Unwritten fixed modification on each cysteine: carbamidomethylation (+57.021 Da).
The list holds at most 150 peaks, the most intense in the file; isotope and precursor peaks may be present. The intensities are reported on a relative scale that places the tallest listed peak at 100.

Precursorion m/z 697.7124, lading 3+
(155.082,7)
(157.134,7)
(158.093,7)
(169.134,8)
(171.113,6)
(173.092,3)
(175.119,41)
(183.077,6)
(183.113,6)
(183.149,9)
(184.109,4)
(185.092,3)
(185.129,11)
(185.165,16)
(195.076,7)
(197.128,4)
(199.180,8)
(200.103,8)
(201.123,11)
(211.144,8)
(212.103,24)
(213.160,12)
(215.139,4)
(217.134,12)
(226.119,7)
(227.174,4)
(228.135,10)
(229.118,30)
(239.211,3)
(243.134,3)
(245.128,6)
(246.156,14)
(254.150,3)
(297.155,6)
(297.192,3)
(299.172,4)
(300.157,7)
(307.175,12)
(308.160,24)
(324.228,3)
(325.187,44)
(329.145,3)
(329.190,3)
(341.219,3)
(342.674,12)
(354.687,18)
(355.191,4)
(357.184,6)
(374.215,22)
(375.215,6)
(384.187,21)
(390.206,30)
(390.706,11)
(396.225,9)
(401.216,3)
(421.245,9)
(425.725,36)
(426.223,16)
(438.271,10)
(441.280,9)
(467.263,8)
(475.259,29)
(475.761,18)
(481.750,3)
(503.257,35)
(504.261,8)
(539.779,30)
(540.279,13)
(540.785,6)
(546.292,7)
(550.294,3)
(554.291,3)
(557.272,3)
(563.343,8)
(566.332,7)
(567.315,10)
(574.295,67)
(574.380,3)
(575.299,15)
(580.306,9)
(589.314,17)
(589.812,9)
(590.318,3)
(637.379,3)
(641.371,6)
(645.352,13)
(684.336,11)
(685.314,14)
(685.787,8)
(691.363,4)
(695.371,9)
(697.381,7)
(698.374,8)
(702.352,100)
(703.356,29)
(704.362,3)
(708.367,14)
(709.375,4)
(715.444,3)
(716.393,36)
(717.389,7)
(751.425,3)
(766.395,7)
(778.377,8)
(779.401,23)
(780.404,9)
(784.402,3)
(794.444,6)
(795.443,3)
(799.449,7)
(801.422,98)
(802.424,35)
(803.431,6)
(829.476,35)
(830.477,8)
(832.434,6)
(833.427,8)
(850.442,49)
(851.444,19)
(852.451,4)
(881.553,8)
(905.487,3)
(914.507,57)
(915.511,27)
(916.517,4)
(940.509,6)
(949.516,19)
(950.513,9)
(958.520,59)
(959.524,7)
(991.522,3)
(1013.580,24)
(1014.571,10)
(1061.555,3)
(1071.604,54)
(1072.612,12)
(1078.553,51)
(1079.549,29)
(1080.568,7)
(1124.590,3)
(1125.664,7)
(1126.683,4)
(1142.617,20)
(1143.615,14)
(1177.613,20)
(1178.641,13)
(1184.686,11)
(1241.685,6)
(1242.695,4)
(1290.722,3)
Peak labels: y1 = 175.119; y2 = 246.156; y3 = 374.215; y4 = 503.257; y5 = 574.295; y6 = 702.352; y7 = 801.422; y7++ = 401.216; y8 = 914.507; y9 = 1013.580; y10 = 1142.617; y11 = 1241.685; b2 = 185.092; b4 = 384.187; b6 = 580.306; b7 = 708.367; b8 = 779.401; b9 = 850.442; b10 = 949.516; b11 = 1078.553; b12 = 1177.613; y1-NH3 = 158.093; y5-NH3 = 557.272; y6-H2O = 684.336; y6-H2O++ = 342.674; y7-NH3 = 784.402; b9-H2O = 832.434; int(PV-CO) = 169.134; int(AV) = 171.113; int(VL-CO) = 185.165; int(PV) = 197.128; int(QA) = 200.103; int(VE-CO) = 201.123; int(VL) = 213.160; int(PQ) = 226.119; int(VQ) = 228.135; int(VE) = 229.118; int(PQA) = 297.155; int(VQA) = 299.172; int(AVE) = 300.157; int(PVQ) = 325.187; int(QAE) = 329.145; int(LVQ) = 341.219; int(QAPV) = 396.225; int(PVQAA) = 467.263; int(PVQAAV) = 566.332; y3 isotope = 375.215; y4 isotope = 504.261; y5 isotope = 575.299; y6 isotope = 703.356; y6 2nd isotope = 704.362; b7 isotope = 709.375; b8 isotope = 780.404; y7 isotope = 802.424; y7 2nd isotope = 803.431; b9 isotope = 851.444; b9 2nd isotope = 852.451; y8 isotope = 915.511; y8 2nd isotope = 916.517; b10 isotope = 950.513; b11 isotope = 1079.549; y10 isotope = 1143.615; y11 isotope = 1242.695
Top hit: SPQAPVQAAVEVLVQAEQAR
Confidence in the match: 0.95
Monoisotopic mass: 2090.1120 Da
Explained intensity: 56%
Bonds covered: 16 of 19
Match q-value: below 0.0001
Order not fixed by the main ion series: S1-P2, Q3-A4, P5-V6

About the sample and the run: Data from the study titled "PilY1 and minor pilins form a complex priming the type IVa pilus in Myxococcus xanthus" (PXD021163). Derived from Myxococcus xanthus DK 1622. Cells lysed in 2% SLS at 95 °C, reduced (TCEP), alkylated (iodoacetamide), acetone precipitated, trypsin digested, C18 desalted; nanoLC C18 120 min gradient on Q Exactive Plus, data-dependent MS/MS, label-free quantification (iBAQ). Protease used: trypsin.